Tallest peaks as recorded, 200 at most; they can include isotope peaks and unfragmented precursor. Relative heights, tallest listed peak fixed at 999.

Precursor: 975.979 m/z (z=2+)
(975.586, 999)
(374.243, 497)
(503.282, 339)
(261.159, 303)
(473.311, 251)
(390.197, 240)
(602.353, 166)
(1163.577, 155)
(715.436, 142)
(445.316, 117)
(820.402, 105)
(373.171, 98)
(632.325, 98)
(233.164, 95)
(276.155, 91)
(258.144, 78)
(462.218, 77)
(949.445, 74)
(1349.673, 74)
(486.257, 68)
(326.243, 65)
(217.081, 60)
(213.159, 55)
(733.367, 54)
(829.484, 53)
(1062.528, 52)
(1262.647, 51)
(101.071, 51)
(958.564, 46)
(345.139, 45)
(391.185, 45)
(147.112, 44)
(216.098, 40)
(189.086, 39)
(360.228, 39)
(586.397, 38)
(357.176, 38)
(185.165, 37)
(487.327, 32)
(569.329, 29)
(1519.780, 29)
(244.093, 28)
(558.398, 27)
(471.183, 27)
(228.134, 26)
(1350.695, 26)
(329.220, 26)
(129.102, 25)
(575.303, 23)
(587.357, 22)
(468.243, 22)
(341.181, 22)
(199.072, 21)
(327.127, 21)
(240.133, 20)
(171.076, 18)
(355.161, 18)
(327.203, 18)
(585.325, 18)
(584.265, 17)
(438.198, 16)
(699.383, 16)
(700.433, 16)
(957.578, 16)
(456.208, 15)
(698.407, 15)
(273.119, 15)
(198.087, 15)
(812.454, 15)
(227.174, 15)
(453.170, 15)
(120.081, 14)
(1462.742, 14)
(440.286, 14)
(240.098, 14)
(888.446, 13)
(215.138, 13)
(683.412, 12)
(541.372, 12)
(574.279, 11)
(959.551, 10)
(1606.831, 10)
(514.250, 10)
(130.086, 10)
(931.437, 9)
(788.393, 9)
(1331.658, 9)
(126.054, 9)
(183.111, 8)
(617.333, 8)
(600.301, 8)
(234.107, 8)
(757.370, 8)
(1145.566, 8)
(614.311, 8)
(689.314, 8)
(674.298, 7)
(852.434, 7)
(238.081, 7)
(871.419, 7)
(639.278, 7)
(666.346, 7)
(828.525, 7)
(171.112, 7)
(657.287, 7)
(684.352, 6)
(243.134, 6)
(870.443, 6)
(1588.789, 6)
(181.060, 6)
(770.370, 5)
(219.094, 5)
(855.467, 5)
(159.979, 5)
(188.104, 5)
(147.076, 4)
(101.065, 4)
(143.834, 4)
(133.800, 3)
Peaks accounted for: y1 +K 147.112, y2 +E 276.155, y3 +D 391.185, y4 +A 462.218, y5 +L 575.303, y6 +G 632.325, y7 +T 733.367, y8 +S 820.402, y9 +E 949.445, y10 +L 1062.528, y11 +T 1163.577, y12 +V 1262.647, y13 +S 1349.673, y15 +GL 1519.780, b2 +SE 217.081, b3 +Q 345.139, b7 689.314, y1-18 129.102, y1-17 130.086, y2-18 258.144, y3-18 373.171, y6-18 614.311, y9-18 931.437, y11-18 1145.566, y13-18 1331.658, y16-18 1588.789, b2-18 199.072, b3-18 327.127, b5-18 471.183, b6-18 584.265, b8-18 770.370, b9-18 871.419, a2 189.086, QSG internal 273.119, GLAD internal 357.176, imm Q 101.071
Shortlist:
1. SEQSGLSVTLESTGLADEK (99%)
Modified residues: none; Calculated mass: 1949.9429 Da; Explained intensity: 26%; Bond coverage: 16 of 18; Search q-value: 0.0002; Measured neutral mass: 1949.943 Da

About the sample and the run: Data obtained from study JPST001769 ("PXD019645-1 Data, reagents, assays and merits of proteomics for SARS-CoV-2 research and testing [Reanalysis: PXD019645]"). For digestion, trypsin was used. The experiment used Orbitrap Fusion Lumos as its mass spectrometer.